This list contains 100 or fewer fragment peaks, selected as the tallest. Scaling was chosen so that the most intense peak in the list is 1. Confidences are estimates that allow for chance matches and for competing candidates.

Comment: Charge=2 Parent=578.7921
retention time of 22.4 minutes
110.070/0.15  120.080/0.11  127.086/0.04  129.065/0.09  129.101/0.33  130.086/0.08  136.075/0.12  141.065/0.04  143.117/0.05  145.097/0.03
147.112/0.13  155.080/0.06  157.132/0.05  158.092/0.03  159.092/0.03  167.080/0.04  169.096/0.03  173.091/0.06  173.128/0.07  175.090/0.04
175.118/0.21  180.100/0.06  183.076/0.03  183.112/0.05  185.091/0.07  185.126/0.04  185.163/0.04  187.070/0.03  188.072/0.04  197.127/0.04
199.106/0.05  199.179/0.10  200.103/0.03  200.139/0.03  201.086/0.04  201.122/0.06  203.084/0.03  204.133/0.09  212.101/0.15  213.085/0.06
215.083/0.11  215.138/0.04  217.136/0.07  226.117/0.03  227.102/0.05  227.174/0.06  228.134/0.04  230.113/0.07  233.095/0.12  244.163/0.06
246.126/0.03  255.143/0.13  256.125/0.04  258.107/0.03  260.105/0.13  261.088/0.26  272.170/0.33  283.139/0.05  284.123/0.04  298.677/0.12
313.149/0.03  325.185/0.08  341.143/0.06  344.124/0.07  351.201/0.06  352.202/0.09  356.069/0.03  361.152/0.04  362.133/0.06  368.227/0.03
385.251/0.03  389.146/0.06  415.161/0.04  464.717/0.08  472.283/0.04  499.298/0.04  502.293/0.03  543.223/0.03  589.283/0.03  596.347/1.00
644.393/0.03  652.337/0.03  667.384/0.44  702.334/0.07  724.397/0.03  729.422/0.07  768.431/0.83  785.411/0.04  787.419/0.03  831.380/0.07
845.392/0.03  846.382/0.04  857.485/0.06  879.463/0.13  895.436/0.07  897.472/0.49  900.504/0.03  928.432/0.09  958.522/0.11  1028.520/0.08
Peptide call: GAMETAPNIPR (near certain)
Elemental formula: C48H81N15O16S | Theoretical neutral mass: 1155.5706 Da | Backbone bonds with an ion: 9 of 10 | Measured neutral mass: 1155.570 Da | Residues the ladder does not order: G1-A2
Peaks accounted for: 129.065 -> b2, 145.097 -> int. TA-CO, 155.080 -> int. TA-H2O, 158.092 -> y1-NH3, 169.096 -> int. AP, 173.091 -> int. TA, 175.090 -> int. AM-CO, 175.118 -> y1, 200.139 -> int. NI-CO, 203.084 -> int. AM, 212.101 -> int. PN, 228.134 -> int. NI, 233.095 -> int. ME-CO, 255.143 -> y2-NH3, 260.105 -> b3, 261.088 -> int. ME, 272.170 -> y2, 283.139 -> int. APN, 298.677 -> y5²⁺, 325.185 -> int. PNI, 344.124 -> int. MET-H2O, 361.152 -> a4, 362.133 -> int. MET, 368.227 -> y3-NH3, 385.251 -> y3, 389.146 -> b4, 499.298 -> y4, 543.223 -> b6-H2O, 596.347 -> y5, 667.384 -> y6, 768.431 -> y7, 879.463 -> y8-H2O, 897.472 -> y8, 1028.520 -> y9

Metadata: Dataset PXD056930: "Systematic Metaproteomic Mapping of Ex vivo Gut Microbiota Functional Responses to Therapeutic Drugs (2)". Sample conditions: organism: human gut metagenome; material: feces (ex vivo cultured gut microbiota). Digestion: trypsin. Instrument: Orbitrap Exploris 480, HCD.